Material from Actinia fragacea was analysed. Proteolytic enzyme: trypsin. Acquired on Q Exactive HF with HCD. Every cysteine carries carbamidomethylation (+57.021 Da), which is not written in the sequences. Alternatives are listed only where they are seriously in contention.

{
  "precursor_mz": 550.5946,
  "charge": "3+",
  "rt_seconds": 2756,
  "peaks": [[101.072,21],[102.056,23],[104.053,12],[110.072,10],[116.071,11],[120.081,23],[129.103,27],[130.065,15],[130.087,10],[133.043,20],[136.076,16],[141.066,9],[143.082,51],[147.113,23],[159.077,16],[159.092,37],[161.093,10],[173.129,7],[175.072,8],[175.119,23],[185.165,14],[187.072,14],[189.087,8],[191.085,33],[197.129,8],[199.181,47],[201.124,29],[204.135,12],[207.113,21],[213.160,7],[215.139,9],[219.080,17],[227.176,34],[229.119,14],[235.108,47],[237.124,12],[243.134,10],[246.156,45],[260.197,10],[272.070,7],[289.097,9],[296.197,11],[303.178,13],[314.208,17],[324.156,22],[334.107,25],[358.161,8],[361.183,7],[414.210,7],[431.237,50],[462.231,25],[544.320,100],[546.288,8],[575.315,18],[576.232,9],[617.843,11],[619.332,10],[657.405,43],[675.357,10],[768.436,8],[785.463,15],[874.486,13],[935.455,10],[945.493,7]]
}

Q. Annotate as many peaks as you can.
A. imm(Q) = 101.072 | imm(E) = 102.056 | imm(M) = 104.053 | imm(C(cam)) = 133.043 | y1 = 175.119 | a2 = 191.085 | b2 = 219.080 | y2 = 303.178 | b3 = 334.107 | int. DLE = 358.161 | y3-NH3 = 414.210 | y3 = 431.237 | y4 = 544.320 | b5 = 576.232 | y5 = 657.405 | y6-NH3 = 768.436 | y6 = 785.463 | y7 = 945.493

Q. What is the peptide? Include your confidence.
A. SMDLEECQIIQQR
Probability: 0.99